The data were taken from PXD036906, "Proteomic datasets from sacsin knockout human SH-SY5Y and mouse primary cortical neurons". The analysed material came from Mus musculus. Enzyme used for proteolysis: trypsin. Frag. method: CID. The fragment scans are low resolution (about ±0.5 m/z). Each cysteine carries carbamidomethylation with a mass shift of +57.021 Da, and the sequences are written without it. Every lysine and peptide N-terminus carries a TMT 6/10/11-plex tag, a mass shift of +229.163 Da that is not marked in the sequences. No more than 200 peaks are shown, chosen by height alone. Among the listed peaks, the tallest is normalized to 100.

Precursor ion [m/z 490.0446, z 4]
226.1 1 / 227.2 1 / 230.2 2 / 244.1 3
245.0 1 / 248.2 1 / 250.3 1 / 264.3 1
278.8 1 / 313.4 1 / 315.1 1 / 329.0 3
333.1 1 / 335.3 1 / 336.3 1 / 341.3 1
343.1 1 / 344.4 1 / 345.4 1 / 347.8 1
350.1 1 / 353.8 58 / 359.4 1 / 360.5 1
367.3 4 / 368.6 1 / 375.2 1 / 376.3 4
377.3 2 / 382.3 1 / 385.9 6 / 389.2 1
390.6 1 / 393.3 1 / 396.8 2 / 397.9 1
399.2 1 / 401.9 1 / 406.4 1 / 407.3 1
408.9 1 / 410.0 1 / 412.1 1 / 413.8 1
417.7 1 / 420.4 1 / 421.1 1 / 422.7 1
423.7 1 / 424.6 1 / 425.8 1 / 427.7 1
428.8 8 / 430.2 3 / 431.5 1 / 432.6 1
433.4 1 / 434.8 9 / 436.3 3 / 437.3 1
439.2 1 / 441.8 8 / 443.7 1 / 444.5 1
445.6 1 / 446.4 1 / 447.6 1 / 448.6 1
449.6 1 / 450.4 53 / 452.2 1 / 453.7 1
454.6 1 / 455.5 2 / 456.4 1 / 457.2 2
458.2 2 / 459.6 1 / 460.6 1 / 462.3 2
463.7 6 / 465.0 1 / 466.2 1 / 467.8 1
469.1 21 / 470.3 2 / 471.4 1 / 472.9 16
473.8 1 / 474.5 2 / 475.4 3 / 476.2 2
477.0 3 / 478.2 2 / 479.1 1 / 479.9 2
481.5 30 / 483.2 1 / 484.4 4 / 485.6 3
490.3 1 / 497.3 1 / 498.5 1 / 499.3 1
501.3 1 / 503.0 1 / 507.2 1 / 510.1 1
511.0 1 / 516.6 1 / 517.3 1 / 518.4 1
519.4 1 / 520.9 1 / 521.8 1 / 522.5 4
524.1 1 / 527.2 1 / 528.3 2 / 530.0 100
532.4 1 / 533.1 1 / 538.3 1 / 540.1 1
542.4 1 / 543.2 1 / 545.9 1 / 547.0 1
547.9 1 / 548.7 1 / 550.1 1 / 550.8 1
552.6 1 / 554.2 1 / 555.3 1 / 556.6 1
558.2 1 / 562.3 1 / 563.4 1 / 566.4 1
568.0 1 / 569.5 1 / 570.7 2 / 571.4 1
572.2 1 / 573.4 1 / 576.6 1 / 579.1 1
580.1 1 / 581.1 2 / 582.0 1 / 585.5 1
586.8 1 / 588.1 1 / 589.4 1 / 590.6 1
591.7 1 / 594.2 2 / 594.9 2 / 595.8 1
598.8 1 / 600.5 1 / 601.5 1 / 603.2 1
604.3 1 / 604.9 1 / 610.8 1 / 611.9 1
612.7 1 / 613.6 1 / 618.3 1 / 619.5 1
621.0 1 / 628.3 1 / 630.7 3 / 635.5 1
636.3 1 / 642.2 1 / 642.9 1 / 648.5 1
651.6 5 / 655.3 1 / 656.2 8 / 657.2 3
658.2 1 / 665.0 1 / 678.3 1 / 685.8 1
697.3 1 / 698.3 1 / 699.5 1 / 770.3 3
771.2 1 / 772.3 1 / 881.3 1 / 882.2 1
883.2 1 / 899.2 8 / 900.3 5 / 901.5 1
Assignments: y5^3+ = 353.8, y2^2+ = 367.3, y1 = 376.3, b2 = 430.2, y7^3+ = 434.8, b6^2+ = 450.4, y4^2+ = 481.5, y5^2+ = 530.0, y6^2+ = 594.2, b4 = 656.2, b4 M+1 = 657.2, b5 = 770.3, b5 M+1 = 771.2, b6 = 899.2, b6 M+1 = 900.3
What it could be:
1. LSPENEPDLKK 0.99
Monoisotopic mass: 1956.1500 Da
Error: -0.4 ppm
Matched intensity: 57%
Cleavages seen: 7 of 10
Protein match: Ubiquitin-protein ligase E3C (Ube3c, Q80U95)
Organism: Mus musculus
Precursor neutral mass: 1956.149 Da